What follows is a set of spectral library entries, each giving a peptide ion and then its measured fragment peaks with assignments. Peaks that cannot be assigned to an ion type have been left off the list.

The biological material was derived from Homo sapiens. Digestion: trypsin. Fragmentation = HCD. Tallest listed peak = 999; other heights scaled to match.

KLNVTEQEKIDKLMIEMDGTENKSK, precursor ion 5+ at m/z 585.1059
101.071   94 immonium Q
102.056   311 immonium E
104.053   246 immonium M
129.103   999 y1-18
147.113   113 y1
234.146   118 y2
373.195   86 y7-18^2
382.202   158 y7^2
455.298   86 b4
476.284   203 y4
505.232   80 y9^2
560.748   110 y10-18^2
569.759   148 y10^2
581.505   124 precursor-18^5
581.702   428 precursor-17^5
581.902   385 precursor-17^5+i
582.104   298 precursor-17^5+2i
582.306   213 precursor-17^5+3i
587.318   85 y5-18
605.328   214 y5
626.299   186 y11^2
649.860   86 b11^2
691.818   129 y12^2
706.373   89 y6
713.900   120 b12^2
714.401   120 b12^2+i
720.378   79 b18^3
763.395   146 y7
770.447   82 b13^2
878.424   126 y8
1009.461   88 y9
1138.506   82 y10
Confidence: near certain, 99%

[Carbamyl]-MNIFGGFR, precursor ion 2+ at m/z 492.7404
104.053   484 immonium M
120.081   563 immonium F
147.059   264 a1
158.092   88 y1-17
175.054   557 b1
175.120   338 y1
200.139   123 internal NI-28
228.135   34 internal NI
262.120   35 internal FGG
272.071   68 b2-17
289.097   489 b2
305.163   34 y2-17
374.186   34 a3
402.186   35 b3
419.204   33 y4-17
436.231   481 y4
566.272   92 y5-17
583.300   999 y5
696.385   195 y6
793.400   75 y7-17
810.426   280 y7
Confidence: near certain, 99%

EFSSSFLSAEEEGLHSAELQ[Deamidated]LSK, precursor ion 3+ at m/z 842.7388
120.080   108 immonium F
249.123   549 a2
259.107   93 b2-18
277.118   188 b2
346.141   190 b3-18
364.149   87 b3
433.170   127 b4-18
785.874   85 y14^2
821.405   161 y15^2
864.918   999 y16^2
876.472   142 y8
921.460   686 y17^2
994.993   284 y18^2
1013.525   178 y9
1038.514   180 y19^2
1082.030   308 y20^2
1117.041   96 y21-17^2
1125.542   353 y21^2
1183.631   121 y11
1441.728   90 y13
Confidence: near certain, 99%

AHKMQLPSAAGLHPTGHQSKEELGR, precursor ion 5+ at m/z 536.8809
101.072   215 immonium Q
104.053   169 immonium M
110.072   999 immonium H
175.120   268 y1
209.104   333 b2
346.682   140 b6-17^2
355.194   145 b6^2
446.898   139 y12^3
447.233   141 b8^2
448.235   159 b13^3
596.293   125 b5
596.647   219 y17^3
603.311   207 y5
621.313   137 y11^2
625.655   302 y18^3
658.006   721 y19^3
660.836   131 y12-18^2
669.844   680 y12^2
709.382   136 b6
731.398   153 y6
738.378   184 y13^2
818.436   168 y7
858.944   136 y16^2
894.465   127 y17^2
937.980   147 y18^2
Confidence: near certain, 99%